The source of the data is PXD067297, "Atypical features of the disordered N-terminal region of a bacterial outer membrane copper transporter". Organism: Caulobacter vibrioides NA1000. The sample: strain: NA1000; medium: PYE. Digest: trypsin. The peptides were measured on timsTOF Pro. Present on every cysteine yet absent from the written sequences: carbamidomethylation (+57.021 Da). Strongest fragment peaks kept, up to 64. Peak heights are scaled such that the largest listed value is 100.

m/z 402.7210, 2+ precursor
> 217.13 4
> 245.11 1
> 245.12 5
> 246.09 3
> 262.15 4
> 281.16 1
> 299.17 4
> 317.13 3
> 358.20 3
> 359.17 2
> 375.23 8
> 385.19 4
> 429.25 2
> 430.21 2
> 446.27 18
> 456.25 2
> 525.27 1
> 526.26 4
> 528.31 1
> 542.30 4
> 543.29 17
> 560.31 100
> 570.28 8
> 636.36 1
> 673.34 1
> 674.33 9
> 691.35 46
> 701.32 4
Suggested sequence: LMNAISR
Confidence in the match: 99%
Modified residues: none | Molecular formula: C33H61N11O10S | Calculated mass: 803.4324 Da | Precursor error: -6.1 ppm | Explained intensity: 83% | Bonds covered: 5 of 6 | From protein: TonB accessory protein exbB (exbB, A0A0H3CAE9) | Location: 290-296 | Termini: one end was not made by the enzyme
Peak labels: 262.15: y2 +SR, 375.23: y3 +I, 446.27: y4 +A, 560.31: y5 +N, 691.35: y6 +M, 359.17: b3 +LMN, 430.21: b4 +A, 245.12: y2-NH3, 358.20: y3-NH3, 429.25: y4-NH3, 542.30: y5-H2O, 673.34: y6-H2O, 674.33: y6-NH3, 217.13: a2, 246.09: internal-MN, 299.17: internal-NAI, 317.13: internal-MNA